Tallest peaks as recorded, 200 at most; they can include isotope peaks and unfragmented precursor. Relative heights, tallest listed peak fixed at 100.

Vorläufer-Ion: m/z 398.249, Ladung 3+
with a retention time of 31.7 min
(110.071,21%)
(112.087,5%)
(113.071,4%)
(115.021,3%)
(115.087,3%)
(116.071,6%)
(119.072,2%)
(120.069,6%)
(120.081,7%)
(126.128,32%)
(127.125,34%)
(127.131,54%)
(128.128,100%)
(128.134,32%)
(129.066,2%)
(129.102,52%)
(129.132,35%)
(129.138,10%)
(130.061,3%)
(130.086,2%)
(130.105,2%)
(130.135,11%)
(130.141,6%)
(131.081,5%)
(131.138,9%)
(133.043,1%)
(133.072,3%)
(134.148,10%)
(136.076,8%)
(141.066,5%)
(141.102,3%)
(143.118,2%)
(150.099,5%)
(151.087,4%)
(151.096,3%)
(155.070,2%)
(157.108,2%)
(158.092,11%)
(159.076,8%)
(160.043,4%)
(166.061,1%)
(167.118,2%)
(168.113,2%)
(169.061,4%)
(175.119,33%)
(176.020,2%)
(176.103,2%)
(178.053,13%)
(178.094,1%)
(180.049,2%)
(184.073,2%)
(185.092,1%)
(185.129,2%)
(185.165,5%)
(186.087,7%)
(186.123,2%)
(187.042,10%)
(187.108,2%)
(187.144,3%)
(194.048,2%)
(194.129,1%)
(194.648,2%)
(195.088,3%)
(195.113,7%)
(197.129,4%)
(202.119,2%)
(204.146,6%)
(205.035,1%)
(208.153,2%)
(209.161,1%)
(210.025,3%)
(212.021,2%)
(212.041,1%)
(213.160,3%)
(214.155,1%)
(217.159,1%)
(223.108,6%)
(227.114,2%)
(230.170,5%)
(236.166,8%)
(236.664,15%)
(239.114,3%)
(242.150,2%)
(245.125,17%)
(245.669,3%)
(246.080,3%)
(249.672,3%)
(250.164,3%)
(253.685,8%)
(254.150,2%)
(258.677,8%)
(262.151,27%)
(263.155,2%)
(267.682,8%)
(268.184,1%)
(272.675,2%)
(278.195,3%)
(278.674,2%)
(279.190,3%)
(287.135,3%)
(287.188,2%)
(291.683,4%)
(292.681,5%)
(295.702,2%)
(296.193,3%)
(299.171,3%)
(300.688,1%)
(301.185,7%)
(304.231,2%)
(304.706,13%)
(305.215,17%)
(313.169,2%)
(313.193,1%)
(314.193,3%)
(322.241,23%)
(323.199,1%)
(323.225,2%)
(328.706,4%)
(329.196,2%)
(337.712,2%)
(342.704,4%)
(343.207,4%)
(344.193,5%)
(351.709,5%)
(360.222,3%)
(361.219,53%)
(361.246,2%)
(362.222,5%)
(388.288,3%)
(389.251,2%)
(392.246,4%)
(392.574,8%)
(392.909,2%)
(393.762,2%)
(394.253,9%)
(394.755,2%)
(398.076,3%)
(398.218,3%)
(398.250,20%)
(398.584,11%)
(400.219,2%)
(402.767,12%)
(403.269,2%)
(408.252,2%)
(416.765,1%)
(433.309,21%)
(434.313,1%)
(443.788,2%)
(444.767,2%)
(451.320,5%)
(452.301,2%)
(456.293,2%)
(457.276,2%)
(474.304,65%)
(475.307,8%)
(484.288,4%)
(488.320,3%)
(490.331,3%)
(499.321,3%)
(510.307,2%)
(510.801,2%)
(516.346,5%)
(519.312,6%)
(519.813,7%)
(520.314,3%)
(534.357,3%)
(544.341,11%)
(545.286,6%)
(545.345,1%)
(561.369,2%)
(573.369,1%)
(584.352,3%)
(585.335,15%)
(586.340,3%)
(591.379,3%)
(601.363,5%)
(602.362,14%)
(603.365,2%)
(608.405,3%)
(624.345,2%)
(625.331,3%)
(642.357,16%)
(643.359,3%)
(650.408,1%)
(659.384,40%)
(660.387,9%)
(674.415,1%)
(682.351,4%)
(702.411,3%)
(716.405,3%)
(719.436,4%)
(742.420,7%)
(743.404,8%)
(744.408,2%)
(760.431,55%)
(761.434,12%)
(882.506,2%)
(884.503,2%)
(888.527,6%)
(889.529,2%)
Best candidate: (+304.21)-KTGQLVSR, probability 98%
Modified residues: a TMTpro tag on the N-terminus
Molecular formula: C45[13C]7H94N14[15N]2O15
Share of listed intensity explained: 65%
Bond coverage: 7 of 7
Protein's organism: Mus musculus
Stretches of unproven order: none
Labelled peaks: reporter = 128.128, y(4) = 474.304, y(7) = 760.431, reporter = 127.131, y(3) = 361.219, y(6) = 659.384, reporter = 129.132, reporter = 127.125, y(1) = 175.119, reporter = 126.128, reporter = 128.134, y(2) = 262.151, b(1) = 433.309, precursor+++ = 398.250, whole tag = 305.215, y(2)-NH3 = 245.125, y(6)-NH3 = 642.357, y(5)-NH3 = 585.335, y(5) = 602.362, y(7) isotope = 761.434, reporter = 130.135, precursor+++ isotope = 398.584, y(1)-NH3 = 158.092, reporter = 134.148, reporter = 129.138, reporter = 131.138, y(6) isotope = 660.387, b(2)++ = 267.682, int TG = 159.076, precursor-NH3+++ = 392.574, y(4) isotope = 475.307, y(7)-NH3 = 743.404, b(2)-H2O++ = 258.677, int GQ = 186.087, y(7)-H2O = 742.420, reporter = 130.141, int LV-CO = 185.165, int TG-H2O = 141.066, b(2)-H2O = 516.346, b(4)-NH3++ = 351.709, y(5)-H2O++ = 292.681, imm(R-NH3) = 112.087, y(3)-NH3 = 344.193, int TG-CO = 131.081, y(3) isotope = 362.222, y(3)-H2O = 343.207, b(4) = 719.436, precursor-H2O+++ = 392.246, int GQL = 299.171, b(3) = 591.379, int TGQ = 287.135, y(6)-NH3 isotope = 643.359, b(2) = 534.357, int LV = 213.160, y(5)-H2O = 584.352, b(3)++ = 296.193, y(5)-NH3 isotope = 586.340, b(4)++ = 360.222, b(4)-NH3 = 702.411, b(3)-H2O++ = 287.188, y(5) isotope = 603.365, precursor-NH3+++ isotope = 392.909, y(4)-H2O = 456.293, y(4)-NH3 = 457.276, int TGQL = 400.219, y(2) isotope = 263.155, y(7)+++ = 254.150, y(1)-H2O = 157.108, b(5)-NH3++ = 408.252, int VS = 187.108, y(7)-NH3 isotope = 744.408, int QL = 242.150, b(1) isotope = 434.313, b(3)-H2O = 573.369, int QL-CO = 214.155, b(1)++ = 217.159, b(2)++ isotope = 268.184, b(5)++ = 416.765

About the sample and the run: Organisms in this study: Acyrthosiphon pisum and Mus musculus. Sample details: material: tissue membrane protein fraction (pooled TMT mix of six tissues); tmt channels: kidney, heart, brain, liver, brown adipose tissue, white adipose tissue (2 replicates each), tissue mixture; extract: SDC-ACE enriched de-palmitoylated peptides; method: TMTpro labelling, high pH RP fractionation, Orbitrap Exploris 480, HCD; fraction: high pH fraction 04. The sample was digested using trypsin. The data were collected using HCD fragmentation.